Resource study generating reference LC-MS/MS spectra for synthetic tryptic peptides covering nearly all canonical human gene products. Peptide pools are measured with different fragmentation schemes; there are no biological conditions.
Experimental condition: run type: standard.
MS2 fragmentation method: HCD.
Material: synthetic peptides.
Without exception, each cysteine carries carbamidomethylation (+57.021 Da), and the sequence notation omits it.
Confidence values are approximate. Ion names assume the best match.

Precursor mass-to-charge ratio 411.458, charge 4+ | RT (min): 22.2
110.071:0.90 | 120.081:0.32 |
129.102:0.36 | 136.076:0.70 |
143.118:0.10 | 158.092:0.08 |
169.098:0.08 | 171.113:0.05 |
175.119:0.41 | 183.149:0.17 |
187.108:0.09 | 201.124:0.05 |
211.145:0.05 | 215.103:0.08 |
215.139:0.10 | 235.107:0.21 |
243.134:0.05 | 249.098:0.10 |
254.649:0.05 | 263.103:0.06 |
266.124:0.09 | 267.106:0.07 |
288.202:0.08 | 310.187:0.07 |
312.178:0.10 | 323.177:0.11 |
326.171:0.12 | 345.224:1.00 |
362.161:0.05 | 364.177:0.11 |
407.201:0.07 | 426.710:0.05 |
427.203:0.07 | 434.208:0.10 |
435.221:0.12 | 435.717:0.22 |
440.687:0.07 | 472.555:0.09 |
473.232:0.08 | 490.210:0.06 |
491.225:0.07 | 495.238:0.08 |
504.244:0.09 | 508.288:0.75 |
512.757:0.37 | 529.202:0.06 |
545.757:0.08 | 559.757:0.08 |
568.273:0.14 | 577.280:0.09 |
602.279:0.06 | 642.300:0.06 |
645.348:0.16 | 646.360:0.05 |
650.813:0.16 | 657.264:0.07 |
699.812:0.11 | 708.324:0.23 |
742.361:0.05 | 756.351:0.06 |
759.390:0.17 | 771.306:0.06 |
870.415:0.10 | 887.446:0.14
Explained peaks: 175.119 = y1 +R, 288.202 = y2 +I, 345.224 = y3 +G, 508.288 = y4 +Y, 254.649 = y4(2+), 645.348 = y5 +H, 323.177 = y5(2+), 759.390 = y6 +N, 887.446 = y7 +Q, 512.757 = y8(2+) +H, 577.280 = y9(2+) +E, 650.813 = y10(2+) +F, 434.208 = y10(3+), 708.324 = y11(2+) +D, 472.555 = y11(3+), 568.273 = b9(2+), 158.092 = y1-NH3, 742.361 = y6-NH3, 870.415 = y7-NH3, 435.717 = y7-NH3(2+), 504.244 = y8-NH3(2+), 642.300 = y10-NH3(2+), 699.812 = y11-NH3(2+), 211.145 = b2-NH3, 326.171 = b3-NH3, 473.232 = b4-NH3, 602.279 = b5-NH3, 491.225 = b8-NH3(2+), 559.757 = b9-NH3(2+), 407.201 = precursor-NH3(4+), 143.118 = int. GI-CO, 171.113 = int. GI, 187.108 = int. VD-CO, 215.103 = int. VD, 235.107 = int. DF-CO, 263.103 = int. DF, 266.124 = int. HQ, 529.202 = int. DFEH, 110.071 = immonium H, 120.081 = immonium F, 136.076 = immonium Y
Shortlist: {"KVDFEHQNHYGIR": 0.99}
Modifications: none
Elemental formula: C73H107N23O21
Calculated monoisotopic mass: 1641.8012 Da
Bond coverage: 11 of 12
Neutral mass: 1641.803 Da
Residues the ladder does not order: K1-V2